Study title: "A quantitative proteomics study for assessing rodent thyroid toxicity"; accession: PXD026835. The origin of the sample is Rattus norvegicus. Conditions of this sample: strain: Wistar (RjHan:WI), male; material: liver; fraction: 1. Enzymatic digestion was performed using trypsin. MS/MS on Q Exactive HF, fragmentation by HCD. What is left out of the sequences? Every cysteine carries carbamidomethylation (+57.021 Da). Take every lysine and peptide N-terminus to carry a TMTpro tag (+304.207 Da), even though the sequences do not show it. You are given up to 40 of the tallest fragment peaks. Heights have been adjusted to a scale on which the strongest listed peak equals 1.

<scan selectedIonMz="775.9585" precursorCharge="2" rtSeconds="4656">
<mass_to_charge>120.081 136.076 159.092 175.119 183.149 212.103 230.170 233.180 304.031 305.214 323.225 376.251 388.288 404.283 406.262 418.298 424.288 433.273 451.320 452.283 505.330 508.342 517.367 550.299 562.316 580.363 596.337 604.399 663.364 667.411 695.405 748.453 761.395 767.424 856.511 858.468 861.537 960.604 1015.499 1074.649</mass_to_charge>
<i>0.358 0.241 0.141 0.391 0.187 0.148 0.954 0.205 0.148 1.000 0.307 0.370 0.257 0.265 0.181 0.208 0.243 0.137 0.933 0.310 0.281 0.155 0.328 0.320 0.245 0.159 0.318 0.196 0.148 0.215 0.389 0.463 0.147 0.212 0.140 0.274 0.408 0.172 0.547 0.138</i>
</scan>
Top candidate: FSGVYLEK
Estimated confidence: 99%
Modified residues: only the fixed ones
Molecular formula: C61[13C]14H117N11[15N]4O19
Theoretical neutral mass: 1549.9001 Da
Share of listed intensity explained: 37%
Backbone bonds with an ion: 6 of 7
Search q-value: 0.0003
Species: Rattus norvegicus
Measured neutral mass: 1549.902 Da
Order not fixed by the main ion series: S2-G3
Matched peaks: 451.320 = y1; 580.363 = y2; 856.511 = y4; 452.283 = b1; 596.337 = b3; 695.405 = b4; 858.468 = b5; 424.288 = a1; 667.411 = a4; 120.081 = imm(F); 136.076 = imm(Y); 305.214 = intact tag